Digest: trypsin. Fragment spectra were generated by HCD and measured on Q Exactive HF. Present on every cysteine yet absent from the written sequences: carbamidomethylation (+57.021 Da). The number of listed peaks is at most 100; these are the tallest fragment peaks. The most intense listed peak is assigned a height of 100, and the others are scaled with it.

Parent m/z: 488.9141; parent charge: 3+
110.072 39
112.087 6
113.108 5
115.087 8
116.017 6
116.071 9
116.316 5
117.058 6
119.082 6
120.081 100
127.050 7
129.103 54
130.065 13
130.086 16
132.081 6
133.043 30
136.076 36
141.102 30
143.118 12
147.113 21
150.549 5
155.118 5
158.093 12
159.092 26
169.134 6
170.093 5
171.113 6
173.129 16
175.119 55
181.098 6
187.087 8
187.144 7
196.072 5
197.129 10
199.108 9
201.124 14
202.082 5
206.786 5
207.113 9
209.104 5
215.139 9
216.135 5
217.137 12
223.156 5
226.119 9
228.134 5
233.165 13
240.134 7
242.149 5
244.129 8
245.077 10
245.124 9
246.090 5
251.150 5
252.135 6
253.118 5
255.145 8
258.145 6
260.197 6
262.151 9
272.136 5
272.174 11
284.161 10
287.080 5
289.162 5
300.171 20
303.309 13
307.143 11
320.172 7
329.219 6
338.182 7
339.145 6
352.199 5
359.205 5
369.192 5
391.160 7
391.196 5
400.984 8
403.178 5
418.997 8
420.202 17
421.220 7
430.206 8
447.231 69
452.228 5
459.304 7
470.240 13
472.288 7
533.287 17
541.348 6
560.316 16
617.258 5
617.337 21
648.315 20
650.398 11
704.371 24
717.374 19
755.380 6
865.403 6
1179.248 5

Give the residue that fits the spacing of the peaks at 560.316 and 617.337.
The difference is 57.021, which corresponds to glycine (G), residue mass 57.021.

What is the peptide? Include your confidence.
LWSTLCSGLGQSR [firm, 99%]

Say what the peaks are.
175.119 = y(1), 262.151 = y(2), 447.231 = y(4), 560.316 = y(5), 617.337 = y(6), 704.371 = y(7), 300.171 = b(2), 158.093 = y(1)-17, 245.124 = y(2)-17, 430.206 = y(4)-17, 369.192 = b(3)-18, 470.240 = b(4)-18, 272.174 = a(2), 359.205 = a(3), 228.134 = internal GLG, 240.134 = internal SGL-18, 258.145 = internal SGL, 112.087 = imm. R-17, 133.043 = imm. C(cam), 159.092 = imm. W

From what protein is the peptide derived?
Ciliary rootlet coiled-coil protein 2 (Crocc2, F6XLV1), residues 1326 to 1338.

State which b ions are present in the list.
b2.